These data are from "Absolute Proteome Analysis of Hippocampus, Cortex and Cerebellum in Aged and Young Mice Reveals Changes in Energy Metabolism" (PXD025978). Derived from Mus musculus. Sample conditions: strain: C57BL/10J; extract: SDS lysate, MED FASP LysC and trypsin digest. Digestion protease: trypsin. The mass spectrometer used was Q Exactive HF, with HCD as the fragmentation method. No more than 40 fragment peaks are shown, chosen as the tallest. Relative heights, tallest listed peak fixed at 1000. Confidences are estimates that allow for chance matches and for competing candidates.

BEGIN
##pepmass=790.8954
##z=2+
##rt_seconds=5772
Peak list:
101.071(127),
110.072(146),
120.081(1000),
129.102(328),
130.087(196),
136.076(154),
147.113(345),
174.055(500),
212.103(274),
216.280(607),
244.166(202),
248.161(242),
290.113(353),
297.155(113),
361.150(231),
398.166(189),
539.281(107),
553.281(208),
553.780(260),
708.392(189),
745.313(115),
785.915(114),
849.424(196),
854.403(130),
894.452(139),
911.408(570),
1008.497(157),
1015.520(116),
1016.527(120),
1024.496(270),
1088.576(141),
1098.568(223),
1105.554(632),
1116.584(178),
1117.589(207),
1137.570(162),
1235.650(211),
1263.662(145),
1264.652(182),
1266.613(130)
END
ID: AGSVELLGAMAYCAPK, probability 90%
Formula: C69H113N17O21S2
Theoretical neutral mass: 1579.7738 Da
Explained intensity: 29%
Backbone bonds with an ion: 7 of 15
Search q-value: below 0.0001
Observed mass: 1579.776 Da
Order not fixed by the main ion series: A1-V4, A9-A14
Ions assigned:
mz,ion
911.408,y9
147.113,y1
129.102,y1-H2O
1024.496,y10
244.166,y2
130.087,y1-NH3
1137.570,y11
136.076,imm(Y)
854.403,y8
1266.613,y12
101.071,a2
297.155,b4-H2O
539.281,b6-H2O